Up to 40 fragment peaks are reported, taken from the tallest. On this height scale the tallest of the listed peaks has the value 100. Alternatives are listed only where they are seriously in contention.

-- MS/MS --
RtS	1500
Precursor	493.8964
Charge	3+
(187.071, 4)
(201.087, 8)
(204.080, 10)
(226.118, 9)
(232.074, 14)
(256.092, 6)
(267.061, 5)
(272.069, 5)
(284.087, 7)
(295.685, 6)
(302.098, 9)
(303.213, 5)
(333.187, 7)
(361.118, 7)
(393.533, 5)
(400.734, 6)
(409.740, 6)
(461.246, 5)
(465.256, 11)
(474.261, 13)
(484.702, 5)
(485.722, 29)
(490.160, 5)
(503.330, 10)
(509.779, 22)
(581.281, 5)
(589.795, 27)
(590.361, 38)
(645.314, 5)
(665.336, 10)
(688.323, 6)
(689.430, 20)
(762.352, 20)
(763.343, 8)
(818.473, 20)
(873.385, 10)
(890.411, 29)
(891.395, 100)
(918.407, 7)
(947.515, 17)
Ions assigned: {"303.21": "y(2) +KR", "503.33": "y(4) +SI", "590.36": "y(5) +S", "295.69": "y(5)(2+)", "689.43": "y(6) +V", "818.47": "y(7) +E", "409.74": "y(7)(2+)", "947.52": "y(8) +E", "474.26": "y(8)(2+)", "509.78": "y(9)(2+) +A", "589.80": "y(10)(2+) +C(+57.02)", "393.53": "y(10)(3+)", "302.10": "b(3) +DGE", "400.73": "y(7)-H2O(2+)", "465.26": "y(8)-H2O(2+)", "581.28": "y(10)-NH3(2+)", "645.31": "y(11)-H2O(2+)", "284.09": "b(3)-H2O", "187.07": "int(GE)", "201.09": "int(AE)", "204.08": "int(C(+57.02)A-CO)", "232.07": "int(C(+57.02)A)", "361.12": "int(EC(+57.02)A)", "490.16": "int(EC(+57.02)AE)"}
Top hit: DGEC(+57.02)AEEVSSIKR (high, 99%)
Chemical formula: C58H98N18O25S; Calculated monoisotopic mass: 1478.6671 Da; Cleavages seen: 8 of 12; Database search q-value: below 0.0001; Source protein: Uncharacterized protein (CTHT_0038100, G0S8A2); Residues: 353-365; Protein's organism: Chaetomium thermophilum; Observed mass: 1478.667 Da; Order taken from the database: D1-E3, S10-I11, K12-R13

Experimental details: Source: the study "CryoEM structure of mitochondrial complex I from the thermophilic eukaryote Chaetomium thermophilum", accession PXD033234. Species: Thermochaetoides thermophila. Experimental condition: material: purified mitochondrial complex I. Peptides were generated by digestion with trypsin. Setup: Orbitrap Fusion Lumos, HCD.